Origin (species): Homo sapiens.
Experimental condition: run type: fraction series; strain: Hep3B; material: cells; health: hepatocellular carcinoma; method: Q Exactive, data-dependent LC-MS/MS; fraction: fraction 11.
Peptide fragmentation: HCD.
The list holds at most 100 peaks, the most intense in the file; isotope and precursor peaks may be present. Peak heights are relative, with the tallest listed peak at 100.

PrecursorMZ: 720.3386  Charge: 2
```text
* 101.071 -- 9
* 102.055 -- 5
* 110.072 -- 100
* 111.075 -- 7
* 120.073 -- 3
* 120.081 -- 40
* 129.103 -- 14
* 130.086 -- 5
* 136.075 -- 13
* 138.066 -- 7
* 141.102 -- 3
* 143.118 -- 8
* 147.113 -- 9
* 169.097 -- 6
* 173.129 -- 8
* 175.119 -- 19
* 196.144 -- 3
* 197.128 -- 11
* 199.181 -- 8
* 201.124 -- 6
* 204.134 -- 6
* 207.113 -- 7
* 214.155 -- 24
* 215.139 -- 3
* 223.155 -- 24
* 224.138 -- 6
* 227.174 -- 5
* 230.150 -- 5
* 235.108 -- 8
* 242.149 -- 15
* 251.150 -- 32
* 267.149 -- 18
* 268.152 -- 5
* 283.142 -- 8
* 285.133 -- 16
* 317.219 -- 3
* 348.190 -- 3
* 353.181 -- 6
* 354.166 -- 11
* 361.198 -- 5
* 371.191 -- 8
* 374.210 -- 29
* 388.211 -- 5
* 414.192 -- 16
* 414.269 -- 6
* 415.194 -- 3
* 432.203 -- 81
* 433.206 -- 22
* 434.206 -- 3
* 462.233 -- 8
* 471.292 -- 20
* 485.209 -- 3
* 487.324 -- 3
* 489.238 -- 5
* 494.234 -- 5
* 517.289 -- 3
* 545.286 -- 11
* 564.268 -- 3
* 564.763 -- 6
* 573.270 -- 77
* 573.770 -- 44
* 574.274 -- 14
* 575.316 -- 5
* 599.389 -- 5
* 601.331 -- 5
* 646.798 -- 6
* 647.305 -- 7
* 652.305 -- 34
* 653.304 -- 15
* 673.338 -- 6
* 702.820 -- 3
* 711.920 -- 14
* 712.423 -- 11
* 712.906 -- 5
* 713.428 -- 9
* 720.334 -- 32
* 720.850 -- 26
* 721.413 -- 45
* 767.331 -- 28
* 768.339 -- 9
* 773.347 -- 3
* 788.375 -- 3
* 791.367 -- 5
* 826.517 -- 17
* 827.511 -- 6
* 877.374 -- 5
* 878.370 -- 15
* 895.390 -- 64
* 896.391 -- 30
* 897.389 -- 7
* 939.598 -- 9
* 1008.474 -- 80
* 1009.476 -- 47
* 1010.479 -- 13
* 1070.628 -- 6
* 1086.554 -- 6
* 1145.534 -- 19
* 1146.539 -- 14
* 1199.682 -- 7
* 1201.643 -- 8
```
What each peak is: imm(Q) (101.071), imm(H) (110.072), imm(H) 13C (111.075), imm(F) (120.081), imm(Y) (136.075), y1 (175.119), int(LQ-CO) (214.155), int(HL-CO) (223.155), int(LQ) (242.149), int(HL) (251.150), a2 (267.149), a2 13C (268.152), int(FH) (285.133), y3 (374.210), b3-H2O (414.192), b3-H2O 13C (415.194), b3 (432.203), b3 13C (433.206), b3 13C2 (434.206), y4 (489.238), int(HLQD) (494.234), a4 (517.289), b4 (545.286), y9-H2O++ (564.268), y9-NH3++ (564.763), y9++ (573.270), y9++ 13C (573.770), y9++ 13C2 (574.274), y10++ (646.798), y10++ 13C (647.305), y5 (652.305), y5 13C (653.304), b5 (673.338), p++ (720.334), y6 (767.331), y6 13C (768.339), b6 (788.375), y7-H2O (877.374), y7-NH3 (878.370), y7 (895.390), y7 13C (896.391), y7 13C2 (897.389), y8 (1008.474), y8 13C (1009.476), y8 13C2 (1010.479), y9 (1145.534), y9 13C (1146.539)
Leading candidate: FFHLQDYDQAR [near certain, 99%]
Modifications: none
Formula: C66H90N18O19
Calculated monoisotopic mass: 1438.6630 Da
Cleavages seen: 9 of 10
Source protein: Tetratricopeptide repeat protein 9C (TTC9C, Q8N5M4)
Neutral mass: 1438.663 Da
Stretches of unproven order: Q9-A10